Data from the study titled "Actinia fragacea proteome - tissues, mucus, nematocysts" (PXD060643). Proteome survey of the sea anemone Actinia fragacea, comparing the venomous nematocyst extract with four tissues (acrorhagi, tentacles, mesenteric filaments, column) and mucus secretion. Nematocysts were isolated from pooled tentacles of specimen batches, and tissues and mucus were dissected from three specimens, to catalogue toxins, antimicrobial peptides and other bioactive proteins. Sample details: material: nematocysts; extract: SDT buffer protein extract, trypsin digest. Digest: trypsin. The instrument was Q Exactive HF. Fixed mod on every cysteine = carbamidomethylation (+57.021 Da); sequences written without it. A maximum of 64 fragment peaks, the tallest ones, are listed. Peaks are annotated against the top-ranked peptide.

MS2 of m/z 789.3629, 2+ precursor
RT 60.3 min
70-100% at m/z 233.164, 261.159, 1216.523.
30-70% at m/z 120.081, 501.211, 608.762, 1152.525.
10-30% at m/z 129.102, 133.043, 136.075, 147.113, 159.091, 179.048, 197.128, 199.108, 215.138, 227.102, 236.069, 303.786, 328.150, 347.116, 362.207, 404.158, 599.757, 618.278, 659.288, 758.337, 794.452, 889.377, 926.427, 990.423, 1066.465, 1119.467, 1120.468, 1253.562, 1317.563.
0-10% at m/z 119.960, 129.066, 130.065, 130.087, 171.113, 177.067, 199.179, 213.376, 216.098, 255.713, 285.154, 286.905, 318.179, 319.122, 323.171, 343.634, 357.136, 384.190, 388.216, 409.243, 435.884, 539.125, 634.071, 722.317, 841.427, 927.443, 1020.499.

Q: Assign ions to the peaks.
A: y1 +K at 147.11, y3 +YV at 409.24, y6 +SM[+15.9949]D at 758.34, y7 +M at 889.38, y8 +T at 990.42, y9 +E at 1119.47, y10 +P at 1216.52, y10²⁺ at 608.76, y11 +T at 1317.56, y11²⁺ at 659.29, b2 +FI at 261.16, b3 +T at 362.21, y1-H2O at 129.10, y1-NH3 at 130.09, y8-CH4SO at 926.43, y10-CH4SO at 1152.53, y10-H2O²⁺ at 599.76, y11-CH4SO at 1253.56, a2 at 233.16, TP-CO internal at 171.11, IT-H2O internal at 197.13, TP internal at 199.11, IT internal at 215.14, PE internal at 227.10, TPE internal at 328.15, immonium F at 120.08, immonium Y at 136.08, y9 M+1 at 1120.47

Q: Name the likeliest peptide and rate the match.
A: FITPETMSM[+15.9949]DYVK - 95%

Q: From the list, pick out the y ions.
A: y1, y3, y6, y7, y8, y9, y10 and y11.